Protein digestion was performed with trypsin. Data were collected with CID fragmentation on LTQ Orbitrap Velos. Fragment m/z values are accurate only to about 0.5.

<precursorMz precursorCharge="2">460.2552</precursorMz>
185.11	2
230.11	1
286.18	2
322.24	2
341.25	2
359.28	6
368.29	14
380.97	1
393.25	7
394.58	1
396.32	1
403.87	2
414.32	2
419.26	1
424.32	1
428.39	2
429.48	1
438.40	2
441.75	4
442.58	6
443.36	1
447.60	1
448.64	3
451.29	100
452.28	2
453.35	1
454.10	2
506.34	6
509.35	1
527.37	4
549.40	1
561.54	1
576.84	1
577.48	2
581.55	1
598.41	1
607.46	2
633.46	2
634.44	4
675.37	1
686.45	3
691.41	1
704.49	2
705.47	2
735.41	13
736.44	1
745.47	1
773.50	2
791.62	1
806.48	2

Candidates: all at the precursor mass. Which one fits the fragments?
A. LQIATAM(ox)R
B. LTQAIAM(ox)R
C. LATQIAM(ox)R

Final answer: C, LATQIAM(ox)R. Matched fragment ions of the b and y series: 7 for A, 11 for B and 14 for C.

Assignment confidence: almost certain, 99%
Annotated peaks:
b2 185.11
y6-H2O(2+) 359.28
y6(2+) 368.29
y3 393.25
b4 414.32
precursor-H2O(2+) 451.29
y4 506.34
b5 527.37
y5 634.44
y6 735.41
y6 13C 736.44
y7 806.48